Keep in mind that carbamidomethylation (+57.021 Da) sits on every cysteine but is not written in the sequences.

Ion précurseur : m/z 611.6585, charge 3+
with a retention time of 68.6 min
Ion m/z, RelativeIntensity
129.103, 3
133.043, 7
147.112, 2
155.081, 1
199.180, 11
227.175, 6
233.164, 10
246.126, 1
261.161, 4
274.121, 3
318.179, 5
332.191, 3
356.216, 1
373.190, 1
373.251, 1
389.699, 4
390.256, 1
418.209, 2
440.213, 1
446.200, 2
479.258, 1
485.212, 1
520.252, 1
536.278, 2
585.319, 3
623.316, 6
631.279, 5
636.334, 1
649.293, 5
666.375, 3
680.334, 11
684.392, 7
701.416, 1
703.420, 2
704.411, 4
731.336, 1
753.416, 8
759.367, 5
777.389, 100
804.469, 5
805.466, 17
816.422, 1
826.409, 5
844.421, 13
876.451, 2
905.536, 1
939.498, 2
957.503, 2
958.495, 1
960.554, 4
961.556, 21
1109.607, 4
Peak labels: 777.389 = y8; 844.421 = b8; 680.334 = y7; 199.180 = a2; 684.392 = b7; 133.043 = imm(C(cam)); 227.175 = b2; 623.316 = y6; 826.409 = b8-H2O; 759.367 = y8-H2O; 129.103 = y1-H2O; 332.191 = y3; 585.319 = b6; 666.375 = b7-H2O; 274.121 = int. CL; 957.503 = b9; 536.278 = y5; 876.451 = y9; 939.498 = b9-H2O; 446.200 = int. PGSGF; 147.112 = y1; 155.081 = int. PG; 246.126 = int. CL-CO; 373.190 = int. VCL; 816.422 = a8; 479.258 = y4; 356.216 = b3
Proposed sequence: LLEATGVCLVPGSGFGQK [99%]
Chemical formula: C81H133N21O25S
Calculated monoisotopic mass: 1831.9502 Da
Precursor mass error: +1.9 ppm
Matched intensity: 65%
Bonds covered: 13 of 17
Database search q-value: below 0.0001
Stretches of unproven order: A4-G6, G16-Q17

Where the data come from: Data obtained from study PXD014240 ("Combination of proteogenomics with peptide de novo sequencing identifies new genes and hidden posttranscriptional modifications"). The sample under study is from Sordaria macrospora. Sample conditions: strain: R19027 (wild type); genotype: wild type; genome: PRJNA391581; material: mycelium; time: 7 days; medium: BMM liquid medium; method: trypsin digestion, pH 8. The sample was digested using trypsin.